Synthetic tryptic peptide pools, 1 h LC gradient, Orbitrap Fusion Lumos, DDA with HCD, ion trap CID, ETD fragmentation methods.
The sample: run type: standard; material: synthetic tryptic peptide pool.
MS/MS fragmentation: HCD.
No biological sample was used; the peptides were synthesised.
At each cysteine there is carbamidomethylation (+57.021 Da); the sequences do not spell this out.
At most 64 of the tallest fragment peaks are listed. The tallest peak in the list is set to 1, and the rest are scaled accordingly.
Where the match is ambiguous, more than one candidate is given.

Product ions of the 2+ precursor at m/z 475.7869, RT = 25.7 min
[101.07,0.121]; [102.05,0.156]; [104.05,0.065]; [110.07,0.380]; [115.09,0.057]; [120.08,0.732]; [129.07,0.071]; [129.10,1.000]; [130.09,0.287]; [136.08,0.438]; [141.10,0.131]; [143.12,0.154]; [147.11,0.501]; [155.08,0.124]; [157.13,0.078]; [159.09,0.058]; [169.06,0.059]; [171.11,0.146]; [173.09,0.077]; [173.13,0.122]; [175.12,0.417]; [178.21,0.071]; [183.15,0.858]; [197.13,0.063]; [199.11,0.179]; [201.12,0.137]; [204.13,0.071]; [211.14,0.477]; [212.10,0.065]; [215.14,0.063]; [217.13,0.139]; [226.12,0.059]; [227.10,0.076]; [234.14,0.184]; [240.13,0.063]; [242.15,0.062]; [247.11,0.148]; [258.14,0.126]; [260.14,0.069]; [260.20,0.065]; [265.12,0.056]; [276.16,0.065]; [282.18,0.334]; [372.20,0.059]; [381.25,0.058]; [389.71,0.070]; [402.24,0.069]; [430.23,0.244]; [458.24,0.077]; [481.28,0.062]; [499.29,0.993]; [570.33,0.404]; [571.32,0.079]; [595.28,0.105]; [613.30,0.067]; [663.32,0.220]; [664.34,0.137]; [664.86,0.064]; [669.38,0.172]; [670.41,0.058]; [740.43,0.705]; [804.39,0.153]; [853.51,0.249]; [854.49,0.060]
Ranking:
1. PLAVAPPTGK [very high]
Modified residues: none
Formula: C44H75N11O12
Theoretical neutral mass: 949.5597 Da
Mass error: -0.4 ppm
Bonds covered: 8 of 9
Measured neutral mass: 949.559 Da
Cleavage: one end was not made by the enzyme
Assignments: 129.10 [y1-H2O]; 130.09 [y1-NH3]; 143.12 [AV-CO internal]; 147.11 [y1]; 171.11 [AV internal]; 183.15 [a2]; 199.11 [PT internal]; 204.13 [y2]; 211.14 [b2]; 242.15 [AVA internal]; 282.18 [b3]; 381.25 [b4]; 402.24 [y4]; 481.28 [y5-H2O]; 499.29 [y5]; 570.33 [y6]; 571.32 [y6 iso1]; 669.38 [y7]; 740.43 [y8]; 853.51 [y9]